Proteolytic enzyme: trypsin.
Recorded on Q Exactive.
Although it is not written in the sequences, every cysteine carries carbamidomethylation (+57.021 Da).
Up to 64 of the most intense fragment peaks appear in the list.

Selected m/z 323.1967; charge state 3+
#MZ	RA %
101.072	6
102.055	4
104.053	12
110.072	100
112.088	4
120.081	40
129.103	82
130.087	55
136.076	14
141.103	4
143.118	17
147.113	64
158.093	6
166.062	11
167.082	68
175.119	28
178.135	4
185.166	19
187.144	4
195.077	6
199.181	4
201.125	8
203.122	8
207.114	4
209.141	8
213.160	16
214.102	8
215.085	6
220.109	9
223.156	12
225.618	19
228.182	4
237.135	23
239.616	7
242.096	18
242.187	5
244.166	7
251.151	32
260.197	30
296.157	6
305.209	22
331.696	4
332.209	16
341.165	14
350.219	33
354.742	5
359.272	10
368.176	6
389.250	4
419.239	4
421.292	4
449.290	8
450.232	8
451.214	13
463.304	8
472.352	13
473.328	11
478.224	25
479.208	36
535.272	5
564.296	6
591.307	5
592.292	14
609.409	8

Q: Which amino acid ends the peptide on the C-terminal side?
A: It is lysine (K).

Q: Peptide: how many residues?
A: Its length is 8 residues.

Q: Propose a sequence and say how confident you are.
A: {"QMVHLVIK": "confident"}

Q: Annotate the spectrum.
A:
mz,ion
110.072,imm. H
129.103,y_1-H2O+
147.113,y_1+
130.087,y_1-NH3+
479.208,b_4-NH3+
350.219,internal-VHL
251.151,internal-HL
260.197,y_2+
478.224,b_4-H2O+
237.135,internal-VH
305.209,y_5++
185.166,internal-LV-CO
242.096,b_2-H2O+
213.160,internal-LV
341.165,b_3-H2O+
592.292,b_5-NH3+
472.352,y_4+
223.156,internal-HL-CO
104.053,imm. M
463.304,internal-HLVI
609.409,y_5+
209.141,internal-VH-CO
449.290,internal-VHLV
239.616,b_4-H2O++
296.157,b_5-H2O++
101.072,a_1+
368.176,internal-MVH
354.742,y_6++
591.307,b_5-H2O+
242.187,y_2-H2O+

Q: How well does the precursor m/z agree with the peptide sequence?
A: Error in ppm: -0.2 (calculated m/z 323.1968).